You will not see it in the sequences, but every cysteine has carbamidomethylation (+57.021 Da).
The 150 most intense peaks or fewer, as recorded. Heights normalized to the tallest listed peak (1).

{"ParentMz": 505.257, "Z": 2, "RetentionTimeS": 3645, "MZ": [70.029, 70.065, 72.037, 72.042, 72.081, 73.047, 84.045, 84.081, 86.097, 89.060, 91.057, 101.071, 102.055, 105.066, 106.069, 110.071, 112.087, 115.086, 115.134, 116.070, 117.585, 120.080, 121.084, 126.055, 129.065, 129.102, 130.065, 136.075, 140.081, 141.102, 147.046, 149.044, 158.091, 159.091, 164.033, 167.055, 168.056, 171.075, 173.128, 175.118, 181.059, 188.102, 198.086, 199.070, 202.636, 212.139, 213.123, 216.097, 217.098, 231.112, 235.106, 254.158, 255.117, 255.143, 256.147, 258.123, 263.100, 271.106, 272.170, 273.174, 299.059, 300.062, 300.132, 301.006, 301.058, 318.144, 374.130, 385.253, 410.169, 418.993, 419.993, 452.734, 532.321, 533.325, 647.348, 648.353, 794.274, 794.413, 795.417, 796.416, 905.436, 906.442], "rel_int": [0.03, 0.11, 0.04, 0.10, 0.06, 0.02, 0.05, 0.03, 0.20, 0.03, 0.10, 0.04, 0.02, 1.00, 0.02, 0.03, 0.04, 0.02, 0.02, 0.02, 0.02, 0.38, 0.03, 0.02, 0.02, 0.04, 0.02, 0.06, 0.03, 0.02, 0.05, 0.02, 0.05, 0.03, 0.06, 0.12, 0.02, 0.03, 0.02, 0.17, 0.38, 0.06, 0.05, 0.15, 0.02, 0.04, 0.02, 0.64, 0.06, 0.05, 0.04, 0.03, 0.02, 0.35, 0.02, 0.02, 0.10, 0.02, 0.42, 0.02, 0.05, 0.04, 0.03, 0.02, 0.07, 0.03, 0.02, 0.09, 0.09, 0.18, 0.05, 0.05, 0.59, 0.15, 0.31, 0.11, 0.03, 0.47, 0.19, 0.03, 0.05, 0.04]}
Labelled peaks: 175.118 [y1 +R] | 272.170 [y2 +P] | 385.253 [y3 +I] | 532.321 [y4 +F] | 647.348 [y5 +D] | 794.413 [y6 +F] | 216.097 [b2 +SQ] | 158.091 [y1-NH3] | 254.158 [y2-H2O] | 255.143 [y2-NH3] | 452.734 [y7-H2O++] | 198.086 [b2-H2O] | 199.070 [b2-NH3] | 188.102 [a2] | 235.106 [internal FD-CO] | 263.100 [internal FD] | 410.169 [internal FDF] | 70.065 [immonium P] | 84.045 [immonium Q-NH3] | 86.097 [immonium L/I] | 101.071 [immonium Q] | 112.087 [immonium R-NH3] | 120.080 [immonium F] | 121.084 [immonium F iso1] | 217.098 [b2 iso1] | 256.147 [y2-NH3 iso1] | 273.174 [y2 iso1] | 533.325 [y4 iso1] | 648.353 [y5 iso1] | 795.417 [y6 iso1] | 796.416 [y6 iso2]
Interpretation: SQFDFIPR
Estimated confidence: 0.99
Lower-ranked matches: none found
Mods: none | Formula: C47H68N12O13 | Theoretical neutral mass: 1008.5029 Da | Explained intensity: 61% | Bonds covered: 6 of 7 | Organism: Nitrospira moscoviensis | Precursor neutral mass: 1008.499 Da | Stretches of unproven order: S1-Q2

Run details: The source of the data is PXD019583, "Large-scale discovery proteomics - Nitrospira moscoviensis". Species sampled: Nitrospira moscoviensis. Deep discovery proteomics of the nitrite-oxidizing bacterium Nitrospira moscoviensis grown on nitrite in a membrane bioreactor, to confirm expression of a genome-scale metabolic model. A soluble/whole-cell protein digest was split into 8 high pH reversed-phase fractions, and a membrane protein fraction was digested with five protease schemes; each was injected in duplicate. Experimental condition: run type: fraction series; strain: M-1; genome: NZ_CP011801.1; material: cells; medium: NOB mineral salts medium with nitrite; setting: membrane bioreactor, steady state; extract: soluble protein fraction, high pH reversed-phase fractionated; fraction: high pH fraction 5. Enzyme used for proteolysis: trypsin. Measured on Q Exactive.